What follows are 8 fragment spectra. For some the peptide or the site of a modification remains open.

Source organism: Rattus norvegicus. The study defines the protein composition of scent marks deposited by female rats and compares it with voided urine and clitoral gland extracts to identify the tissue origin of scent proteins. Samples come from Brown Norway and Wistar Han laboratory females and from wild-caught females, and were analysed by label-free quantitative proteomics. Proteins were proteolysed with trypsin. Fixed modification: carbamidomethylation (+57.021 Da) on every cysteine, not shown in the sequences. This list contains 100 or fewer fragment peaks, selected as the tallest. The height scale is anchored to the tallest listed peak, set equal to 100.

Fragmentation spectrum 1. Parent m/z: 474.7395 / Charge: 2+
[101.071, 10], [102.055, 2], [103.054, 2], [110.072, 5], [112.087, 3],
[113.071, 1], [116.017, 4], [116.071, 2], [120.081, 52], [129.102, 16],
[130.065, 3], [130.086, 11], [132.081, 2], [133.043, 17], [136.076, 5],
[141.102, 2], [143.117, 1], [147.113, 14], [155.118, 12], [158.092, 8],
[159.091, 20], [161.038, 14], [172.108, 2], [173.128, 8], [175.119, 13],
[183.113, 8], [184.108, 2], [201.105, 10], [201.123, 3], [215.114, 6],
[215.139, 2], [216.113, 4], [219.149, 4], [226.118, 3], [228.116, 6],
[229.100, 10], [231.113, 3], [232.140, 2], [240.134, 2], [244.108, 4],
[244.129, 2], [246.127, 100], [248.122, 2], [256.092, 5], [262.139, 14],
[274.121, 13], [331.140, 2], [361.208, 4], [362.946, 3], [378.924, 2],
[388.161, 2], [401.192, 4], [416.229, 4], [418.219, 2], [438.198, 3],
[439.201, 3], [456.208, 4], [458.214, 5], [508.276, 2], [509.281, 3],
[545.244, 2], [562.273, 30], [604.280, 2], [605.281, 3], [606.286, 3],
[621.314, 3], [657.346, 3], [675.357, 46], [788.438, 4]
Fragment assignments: 112.087 is immonium R-NH3 | 133.043 is a1 | 158.092 is y1-NH3 | 159.091 is immonium W | 173.128 is internal IS-CO | 175.119 is y1 | 183.113 is internal IS-H2O | 201.123 is internal IS | 215.114 is y2-NH3 | 216.113 is internal GW-CO | 232.140 is y2 | 244.108 is internal GW | 246.127 is a2 | 274.121 is b2 | 331.140 is internal SGW | 388.161 is internal SGWG | 401.192 is y3-NH3 | 418.219 is y3 | 458.214 is y4-NH3 | 545.244 is y5-NH3 | 562.273 is y5 | 657.346 is y6-H2O | 675.357 is y6 | 788.438 is y7
Suggested sequence: CIISGWGR
P(correct): 0.99
Other candidates: nothing close
Calculated monoisotopic mass: 947.4647 Da
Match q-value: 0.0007
Protein: Complement factor I (Cfi, Q9WUW3)
Taxon: Rattus norvegicus
Measured neutral mass: 947.464 Da

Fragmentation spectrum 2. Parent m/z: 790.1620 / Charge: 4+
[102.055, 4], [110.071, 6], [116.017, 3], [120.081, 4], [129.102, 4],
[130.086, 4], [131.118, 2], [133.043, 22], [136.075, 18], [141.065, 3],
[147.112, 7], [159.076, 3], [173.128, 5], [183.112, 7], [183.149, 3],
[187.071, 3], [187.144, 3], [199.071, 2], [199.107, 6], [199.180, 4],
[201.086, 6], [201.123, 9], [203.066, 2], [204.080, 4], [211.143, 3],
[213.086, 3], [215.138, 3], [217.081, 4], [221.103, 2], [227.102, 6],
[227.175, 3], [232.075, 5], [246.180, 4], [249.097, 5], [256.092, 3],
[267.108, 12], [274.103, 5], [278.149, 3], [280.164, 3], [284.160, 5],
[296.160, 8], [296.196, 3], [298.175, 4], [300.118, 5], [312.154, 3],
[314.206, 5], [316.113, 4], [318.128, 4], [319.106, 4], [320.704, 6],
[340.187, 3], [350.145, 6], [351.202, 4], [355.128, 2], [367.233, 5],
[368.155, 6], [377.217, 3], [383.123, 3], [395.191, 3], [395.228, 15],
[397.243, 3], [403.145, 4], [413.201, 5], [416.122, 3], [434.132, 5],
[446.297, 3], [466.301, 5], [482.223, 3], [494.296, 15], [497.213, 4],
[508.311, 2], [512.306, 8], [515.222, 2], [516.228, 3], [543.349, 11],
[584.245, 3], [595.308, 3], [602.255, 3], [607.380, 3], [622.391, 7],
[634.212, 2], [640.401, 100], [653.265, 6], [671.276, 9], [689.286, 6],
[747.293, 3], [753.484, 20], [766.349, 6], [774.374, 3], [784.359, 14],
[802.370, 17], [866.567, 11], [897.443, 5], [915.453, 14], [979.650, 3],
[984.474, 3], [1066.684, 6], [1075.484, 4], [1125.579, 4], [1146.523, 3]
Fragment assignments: 102.055 is a1 | 110.071 is immonium H | 120.081 is immonium F | 129.102 is y1-H2O | 130.086 is y1-NH3 | 133.043 is immonium C(cam) | 141.065 is internal AS-H2O | 147.112 is y1 | 159.076 is internal AS | 173.128 is y3++ | 183.112 is internal SL-H2O | 183.149 is internal LP-CO | 187.071 is internal DA | 199.071 is internal SE-H2O | 199.107 is internal PT | 199.180 is internal LL-CO | 201.086 is internal AE | 201.123 is internal SL | 203.066 is internal SD | 204.080 is internal CA-CO | 211.143 is internal LP | 215.138 is y4-NH3++ | 217.081 is internal SE | 227.175 is internal LL | 232.075 is internal CA | 246.180 is y2 | 249.097 is b2-H2O | 256.092 is internal ASD-H2O | 267.108 is b2 | 274.103 is internal ASD | 278.149 is internal PPT-H2O | 280.164 is internal PTV-H2O | 296.160 is internal PPT | 296.196 is internal SLL-H2O | 298.175 is internal PTV | 300.118 is internal SET-H2O | 314.206 is internal SLL | 316.113 is internal DAE | 318.128 is internal SET | 319.106 is internal CAS | 320.704 is y6++ | 350.145 is b3-H2O | 368.155 is b3 | 395.228 is internal PPTV | 397.243 is internal PTVV | 403.145 is internal SDAE | 434.132 is internal CASD | 446.297 is y4 | 494.296 is internal PPTVV | 497.213 is b4-H2O | 515.222 is b4 | 543.349 is y5 | 584.245 is b5-H2O | 602.255 is b5 | 622.391 is y6-H2O | 640.401 is y6 | 671.276 is b6-H2O | 689.286 is b6 | 753.484 is y7 | 774.374 is a7 | 784.359 is b7-H2O | 802.370 is b7 | 866.567 is y8 | 897.443 is b8-H2O | 915.453 is b8 | 979.650 is y9 | 1066.684 is y10 | 1075.484 is b9 | 1146.523 is b10
Suggested sequence: EHTFSSLLCASDAELSETLSLLLPPTVVK
P(correct): 0.99
Other candidates: nothing close
Calculated monoisotopic mass: 3156.6264 Da
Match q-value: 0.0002
Measured neutral mass: 3156.619 Da

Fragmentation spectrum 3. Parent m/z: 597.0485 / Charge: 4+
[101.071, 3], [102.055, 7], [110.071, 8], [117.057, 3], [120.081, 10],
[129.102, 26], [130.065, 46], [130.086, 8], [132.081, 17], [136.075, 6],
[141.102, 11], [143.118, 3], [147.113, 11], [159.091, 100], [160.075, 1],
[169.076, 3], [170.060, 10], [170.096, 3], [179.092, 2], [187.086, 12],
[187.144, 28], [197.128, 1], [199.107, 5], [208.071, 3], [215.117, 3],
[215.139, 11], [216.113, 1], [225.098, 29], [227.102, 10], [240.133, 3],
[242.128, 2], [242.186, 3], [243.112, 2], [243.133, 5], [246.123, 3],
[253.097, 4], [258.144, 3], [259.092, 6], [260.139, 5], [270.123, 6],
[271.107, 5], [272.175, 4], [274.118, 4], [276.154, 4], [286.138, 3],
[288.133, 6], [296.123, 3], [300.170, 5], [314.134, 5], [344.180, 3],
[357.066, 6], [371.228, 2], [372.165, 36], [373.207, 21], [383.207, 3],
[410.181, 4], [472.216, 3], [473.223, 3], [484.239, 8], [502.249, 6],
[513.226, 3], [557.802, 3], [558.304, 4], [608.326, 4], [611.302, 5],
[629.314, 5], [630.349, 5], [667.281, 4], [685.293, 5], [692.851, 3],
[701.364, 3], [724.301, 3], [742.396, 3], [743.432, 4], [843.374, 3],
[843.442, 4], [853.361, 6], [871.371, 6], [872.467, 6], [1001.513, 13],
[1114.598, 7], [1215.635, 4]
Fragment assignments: 102.055 is immonium E | 110.071 is immonium H | 120.081 is immonium F | 129.102 is y1-H2O | 130.086 is y1-NH3 | 147.113 is y1 | 159.091 is immonium W | 187.144 is internal TI-CO | 197.128 is internal TI-H2O | 199.107 is internal PE-CO | 215.139 is internal TI | 225.098 is b2 | 227.102 is internal PE | 242.186 is internal LK | 243.112 is y4-NH3++ | 243.133 is internal IE | 246.123 is internal SW-CO | 258.144 is y2-H2O | 259.092 is internal EE | 260.139 is internal WT-CO | 270.123 is internal WT-H2O | 272.175 is internal WL-CO | 274.118 is internal SW | 276.154 is y2 | 288.133 is internal WT | 296.123 is internal PES-H2O | 300.170 is internal WL | 314.134 is internal PES | 344.180 is internal TIE | 371.228 is internal ELK | 372.165 is b3 | 373.207 is y3 | 473.223 is internal TIEE | 484.239 is y4-H2O | 502.249 is y4 | 557.802 is y9++ | 558.304 is y9++ M+1 | 608.326 is y10++ | 630.349 is y5 | 667.281 is b6-H2O | 685.293 is b6 | 701.364 is y11++ | 743.432 is y6 | 843.374 is a7 | 853.361 is b7-H2O | 871.371 is b7 | 872.467 is y7 | 1001.513 is y8 | 1114.598 is y9 | 1215.635 is y10
Suggested sequence: SHFPESWLWTIEELKEPEK
P(correct): 0.99
Other candidates: nothing close
Calculated monoisotopic mass: 2384.1689 Da
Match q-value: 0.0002
Protein: Complement C3 (C3, P01026)
Taxon: Rattus norvegicus
Measured neutral mass: 2384.165 Da

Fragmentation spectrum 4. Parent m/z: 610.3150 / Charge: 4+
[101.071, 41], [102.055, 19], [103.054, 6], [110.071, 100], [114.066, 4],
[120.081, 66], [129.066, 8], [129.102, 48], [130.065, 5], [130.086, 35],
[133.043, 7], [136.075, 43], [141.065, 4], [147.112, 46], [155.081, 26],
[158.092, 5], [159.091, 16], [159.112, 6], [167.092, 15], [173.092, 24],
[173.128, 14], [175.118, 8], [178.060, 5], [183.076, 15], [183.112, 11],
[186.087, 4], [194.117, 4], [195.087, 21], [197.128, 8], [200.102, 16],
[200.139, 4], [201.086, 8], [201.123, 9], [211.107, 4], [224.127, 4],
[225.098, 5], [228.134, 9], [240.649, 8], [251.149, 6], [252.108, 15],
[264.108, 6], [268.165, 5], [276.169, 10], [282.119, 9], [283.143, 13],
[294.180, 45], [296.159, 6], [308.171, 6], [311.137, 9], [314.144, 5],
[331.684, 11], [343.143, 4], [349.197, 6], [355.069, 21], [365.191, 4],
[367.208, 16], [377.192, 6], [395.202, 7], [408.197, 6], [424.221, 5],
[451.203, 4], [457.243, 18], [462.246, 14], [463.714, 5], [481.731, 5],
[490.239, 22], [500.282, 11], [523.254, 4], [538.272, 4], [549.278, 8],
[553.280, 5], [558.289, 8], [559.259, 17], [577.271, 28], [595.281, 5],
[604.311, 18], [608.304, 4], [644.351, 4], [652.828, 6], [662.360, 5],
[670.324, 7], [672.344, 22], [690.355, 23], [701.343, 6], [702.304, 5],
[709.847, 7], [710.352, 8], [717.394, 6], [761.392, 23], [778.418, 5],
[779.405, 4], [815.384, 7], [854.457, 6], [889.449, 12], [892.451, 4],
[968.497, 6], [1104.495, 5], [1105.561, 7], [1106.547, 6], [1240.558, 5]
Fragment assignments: 101.071 is immonium Q | 102.055 is a1 | 110.071 is immonium H | 120.081 is immonium F | 129.102 is y1-H2O | 130.086 is y1-NH3 | 136.075 is immonium Y | 147.112 is y1 | 158.092 is internal NA-CO | 167.092 is internal GH-CO | 173.092 is a2 | 173.128 is internal SI-CO | 183.076 is b2-H2O | 183.112 is internal SI-H2O | 186.087 is internal NA | 195.087 is internal GH | 200.102 is internal AQ | 200.139 is internal LN-CO | 201.086 is b2 | 201.123 is internal SI | 225.098 is internal HS | 228.134 is internal LN | 251.149 is internal HI | 252.108 is internal HN | 264.108 is internal GHS-H2O | 276.169 is y2-H2O | 282.119 is internal GHS | 283.143 is internal FY-CO | 294.180 is y2 | 296.159 is b3-H2O | 308.171 is internal LGH | 311.137 is internal FY | 314.144 is internal NAQ | 365.191 is internal NHI | 395.202 is internal LGHS | 424.221 is internal IFY | 451.203 is internal NAQH | 457.243 is y3 | 490.239 is b5-H2O | 553.280 is y8++ | 577.271 is b6-H2O | 595.281 is b6 | 604.311 is y4 | 652.828 is y10++ | 690.355 is b7-H2O | 701.343 is y11-NH3++ | 709.847 is y11++ | 710.352 is y11++ M+1 | 717.394 is y5 | 761.392 is b8-H2O | 779.405 is b8 | 854.457 is y6 | 889.449 is b9-H2O | 968.497 is y7 | 1105.561 is y8
Suggested sequence: EALGHSIAQLNAQHNHIFYFK
P(correct): 0.50
Other candidates: EALGHSIAQLNAQHNHLFYFK - 0.50
The I/L forms fit the peaks equally well.
Measured neutral mass: 2437.231 Da

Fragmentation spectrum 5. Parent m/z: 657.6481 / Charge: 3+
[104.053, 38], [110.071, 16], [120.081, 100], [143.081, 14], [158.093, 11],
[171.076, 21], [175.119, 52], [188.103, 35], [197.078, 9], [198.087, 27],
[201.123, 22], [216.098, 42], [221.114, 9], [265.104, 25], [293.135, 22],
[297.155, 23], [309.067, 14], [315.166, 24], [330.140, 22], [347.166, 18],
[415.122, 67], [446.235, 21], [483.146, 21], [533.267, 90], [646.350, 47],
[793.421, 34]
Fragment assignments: 104.053 is immonium M | 120.081 is immonium F | 158.093 is y1-NH3 | 175.119 is y1 | 188.103 is a2 | 198.087 is b2-H2O | 201.123 is internal TV | 216.098 is b2 | 297.155 is b3-H2O | 315.166 is b3 | 330.140 is y3-NH3 | 347.166 is y3 | 446.235 is y4 | 533.267 is y5 | 646.350 is y6 | 793.421 is y7
Suggested sequence: NTVMTQSPTSMFISVGDR
P(correct): 0.90
Other candidates: nothing close
Calculated monoisotopic mass: 1969.9237 Da
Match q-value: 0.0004
Protein: Ig-like domain-containing protein (AABR07060872.1, A0A8I6AAY0)
Taxon: Rattus norvegicus
Measured neutral mass: 1969.922 Da

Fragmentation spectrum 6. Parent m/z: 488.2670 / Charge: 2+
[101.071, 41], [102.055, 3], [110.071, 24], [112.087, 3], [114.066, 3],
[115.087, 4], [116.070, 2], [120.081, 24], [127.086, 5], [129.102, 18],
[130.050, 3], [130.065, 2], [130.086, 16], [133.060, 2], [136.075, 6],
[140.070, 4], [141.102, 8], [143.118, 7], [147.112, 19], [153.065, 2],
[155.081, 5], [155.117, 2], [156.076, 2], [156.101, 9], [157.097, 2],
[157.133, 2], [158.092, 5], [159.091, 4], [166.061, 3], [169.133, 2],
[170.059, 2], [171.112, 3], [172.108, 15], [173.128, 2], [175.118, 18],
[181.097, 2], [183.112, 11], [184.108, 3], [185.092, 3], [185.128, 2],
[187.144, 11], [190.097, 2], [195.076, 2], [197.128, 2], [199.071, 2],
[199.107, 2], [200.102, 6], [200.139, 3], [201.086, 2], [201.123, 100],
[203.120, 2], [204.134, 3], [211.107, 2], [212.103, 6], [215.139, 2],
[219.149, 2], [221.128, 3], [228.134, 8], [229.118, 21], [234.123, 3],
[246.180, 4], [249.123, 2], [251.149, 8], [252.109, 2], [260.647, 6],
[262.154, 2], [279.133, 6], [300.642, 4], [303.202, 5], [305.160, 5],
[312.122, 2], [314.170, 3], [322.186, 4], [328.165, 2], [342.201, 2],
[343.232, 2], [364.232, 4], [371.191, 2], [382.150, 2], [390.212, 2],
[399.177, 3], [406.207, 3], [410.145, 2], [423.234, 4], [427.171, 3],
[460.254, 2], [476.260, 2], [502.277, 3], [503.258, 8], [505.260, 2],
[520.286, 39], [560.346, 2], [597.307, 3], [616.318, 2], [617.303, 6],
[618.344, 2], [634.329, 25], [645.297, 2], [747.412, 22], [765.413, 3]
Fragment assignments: 112.087 is immonium R-NH3 | 120.081 is immonium F | 158.092 is y1-NH3 | 171.112 is internal PT-CO | 175.118 is y1 | 181.097 is internal PT-H2O | 184.108 is internal NP-CO | 199.107 is internal PT | 200.139 is internal IN-CO | 201.123 is a2 | 211.107 is b2-H2O | 212.103 is internal NP | 221.128 is internal TF-CO | 228.134 is internal IN | 229.118 is b2 | 249.123 is internal TF | 260.647 is y4++ | 305.160 is y2-NH3 | 322.186 is y2 | 342.201 is b3 | 406.207 is y3-NH3 | 423.234 is y3 | 502.277 is y4-H2O | 503.258 is y4-NH3 | 520.286 is y4 | 616.318 is y5-H2O | 617.303 is y5-NH3 | 634.329 is y5 | 747.412 is y6
Suggested sequence: DIINPTFR
P(correct): 0.99
Other candidates: nothing close
Calculated monoisotopic mass: 974.5185 Da
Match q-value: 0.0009
Protein: Di-N-acetylchitobiase (Ctbs, Q01460)
Taxon: Rattus norvegicus
Measured neutral mass: 974.519 Da

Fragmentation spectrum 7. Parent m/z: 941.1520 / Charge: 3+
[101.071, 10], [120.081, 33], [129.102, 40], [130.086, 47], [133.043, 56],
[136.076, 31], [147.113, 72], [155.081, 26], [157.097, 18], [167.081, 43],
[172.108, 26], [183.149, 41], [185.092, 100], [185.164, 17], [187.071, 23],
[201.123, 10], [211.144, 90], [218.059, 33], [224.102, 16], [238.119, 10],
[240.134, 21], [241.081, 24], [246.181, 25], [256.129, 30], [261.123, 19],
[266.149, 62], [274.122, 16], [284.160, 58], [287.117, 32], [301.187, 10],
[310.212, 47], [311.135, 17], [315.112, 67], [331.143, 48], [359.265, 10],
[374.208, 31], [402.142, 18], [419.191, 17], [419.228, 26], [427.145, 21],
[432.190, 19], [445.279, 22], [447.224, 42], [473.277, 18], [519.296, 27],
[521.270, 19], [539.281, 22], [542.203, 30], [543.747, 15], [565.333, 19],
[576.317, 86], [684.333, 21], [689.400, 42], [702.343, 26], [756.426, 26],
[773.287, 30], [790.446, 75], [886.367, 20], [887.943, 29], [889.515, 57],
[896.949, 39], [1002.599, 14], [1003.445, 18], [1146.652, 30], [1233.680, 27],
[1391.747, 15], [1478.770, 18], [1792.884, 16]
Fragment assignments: 129.102 is y1-H2O | 130.086 is y1-NH3 | 133.043 is immonium C(cam) | 136.076 is immonium Y | 147.113 is y1 | 185.092 is b2-H2O | 246.181 is y2 | 256.129 is b3-H2O | 266.149 is internal PSV-H2O | 284.160 is internal PSV | 310.212 is internal PLV | 315.112 is internal PGC | 331.143 is internal LGC | 359.265 is y3 | 374.208 is internal YPL | 402.142 is internal PGCS | 432.190 is internal TLGC | 447.224 is internal PSVY | 473.277 is internal VYPL | 519.296 is y4 | 539.281 is b6-H2O | 576.317 is y5 | 689.400 is y6 | 702.343 is b7-H2O | 790.446 is y7 | 887.943 is y18-H2O++ | 889.515 is y8 | 896.949 is y18++ | 1002.599 is y9 | 1146.652 is y11 | 1233.680 is y12 | 1391.747 is y14 | 1792.884 is y18
Suggested sequence: TTAPSVYPLVPGCSGTSGSLVTLGCLVK
P(correct): 0.99
Other candidates: nothing close
Calculated monoisotopic mass: 2820.4402 Da
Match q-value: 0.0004
Protein: Ig gamma-2C chain C region (P20762)
Taxon: Rattus norvegicus
Measured neutral mass: 2820.434 Da

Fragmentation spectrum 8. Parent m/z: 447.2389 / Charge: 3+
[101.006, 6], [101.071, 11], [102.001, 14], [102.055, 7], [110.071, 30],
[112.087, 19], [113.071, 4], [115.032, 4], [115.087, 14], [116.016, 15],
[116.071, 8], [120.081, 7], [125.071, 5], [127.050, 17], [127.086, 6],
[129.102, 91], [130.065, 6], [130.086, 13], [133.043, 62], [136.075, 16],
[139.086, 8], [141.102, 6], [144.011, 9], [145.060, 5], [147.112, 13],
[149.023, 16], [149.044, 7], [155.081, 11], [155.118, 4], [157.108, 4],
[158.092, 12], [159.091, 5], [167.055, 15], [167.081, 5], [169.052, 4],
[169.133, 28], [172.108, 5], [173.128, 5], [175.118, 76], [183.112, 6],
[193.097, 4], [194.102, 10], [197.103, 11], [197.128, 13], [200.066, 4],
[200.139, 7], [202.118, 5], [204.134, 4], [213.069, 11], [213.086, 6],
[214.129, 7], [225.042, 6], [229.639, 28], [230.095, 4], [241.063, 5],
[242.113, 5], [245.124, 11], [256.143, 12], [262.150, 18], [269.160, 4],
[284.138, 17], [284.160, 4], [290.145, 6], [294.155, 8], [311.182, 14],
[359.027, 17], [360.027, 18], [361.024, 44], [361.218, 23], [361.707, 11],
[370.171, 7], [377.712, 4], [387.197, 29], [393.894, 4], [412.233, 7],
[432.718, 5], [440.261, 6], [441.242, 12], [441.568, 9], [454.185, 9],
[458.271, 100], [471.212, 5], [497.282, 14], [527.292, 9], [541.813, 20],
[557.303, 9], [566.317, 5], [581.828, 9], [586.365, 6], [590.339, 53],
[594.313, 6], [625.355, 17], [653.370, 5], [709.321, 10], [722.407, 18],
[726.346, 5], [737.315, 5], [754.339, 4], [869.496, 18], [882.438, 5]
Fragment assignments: 112.087 is immonium R-NH3 | 133.043 is a1 | 157.108 is y1-H2O | 158.092 is y1-NH3 | 159.091 is immonium W | 172.108 is y3-H2O++ | 175.118 is y1 | 229.639 is y4++ | 230.095 is a2 | 245.124 is y2-NH3 | 262.150 is y2 | 284.160 is internal PVS | 311.182 is internal PGR | 361.218 is y3 | 393.894 is y10+++ | 412.233 is internal PWK | 432.718 is b7-H2O++ | 440.261 is y4-H2O | 454.185 is b4-NH3 | 458.271 is y4 | 471.212 is b4 | 541.813 is y9++ | 581.828 is y10-NH3++ | 586.365 is y5 | 590.339 is y10++ | 594.313 is internal PGRPW | 722.407 is internal PGRPWK | 726.346 is a6 | 737.315 is b6-NH3 | 754.339 is b6 | 869.496 is y7 | 882.438 is b7
Suggested sequence: CPGRPWKPVSR
P(correct): 0.99
Other candidates: nothing close
Calculated monoisotopic mass: 1338.6979 Da
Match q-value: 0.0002
Measured neutral mass: 1338.695 Da